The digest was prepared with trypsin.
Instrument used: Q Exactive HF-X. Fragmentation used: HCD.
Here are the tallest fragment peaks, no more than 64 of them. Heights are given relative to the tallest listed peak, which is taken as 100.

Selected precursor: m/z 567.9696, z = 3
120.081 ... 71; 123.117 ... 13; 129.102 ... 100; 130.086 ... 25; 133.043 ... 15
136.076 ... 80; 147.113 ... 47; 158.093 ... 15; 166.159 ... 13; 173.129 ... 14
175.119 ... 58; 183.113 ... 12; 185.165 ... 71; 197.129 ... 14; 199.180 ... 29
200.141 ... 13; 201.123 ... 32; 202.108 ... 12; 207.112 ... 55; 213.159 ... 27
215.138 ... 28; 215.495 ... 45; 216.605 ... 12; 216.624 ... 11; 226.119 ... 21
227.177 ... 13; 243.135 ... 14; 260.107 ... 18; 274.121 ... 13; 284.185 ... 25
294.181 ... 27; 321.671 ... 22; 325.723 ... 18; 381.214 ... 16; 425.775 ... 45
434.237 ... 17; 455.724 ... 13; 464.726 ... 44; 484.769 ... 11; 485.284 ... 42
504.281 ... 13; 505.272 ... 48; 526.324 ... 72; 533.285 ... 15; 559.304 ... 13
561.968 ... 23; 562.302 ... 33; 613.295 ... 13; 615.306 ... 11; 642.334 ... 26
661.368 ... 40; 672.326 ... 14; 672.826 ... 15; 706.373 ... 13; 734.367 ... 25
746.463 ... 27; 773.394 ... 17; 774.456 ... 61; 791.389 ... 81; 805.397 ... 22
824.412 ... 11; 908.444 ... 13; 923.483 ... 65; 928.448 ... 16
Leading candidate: RYELVLHGTEISER (near certain)
Mods: none
Formula: C74H120N22O24
Mass error: +1.4 ppm
Observed mass: 1700.887 Da
Order taken from the database: Y2-L4, T9-E10, I11-E13
Annotated peaks:
791.389  y7
136.076  imm(Y)
774.456  b6
175.119  y1
464.726  y8²⁺
661.368  b5
562.302  b4
734.367  y6
561.968  p-H2O³⁺
773.394  y13²⁺
928.448  y8
158.093  y1-NH3
504.281  y4
455.724  y8-H2O²⁺
484.769  b8²⁺
615.306  y5-H2O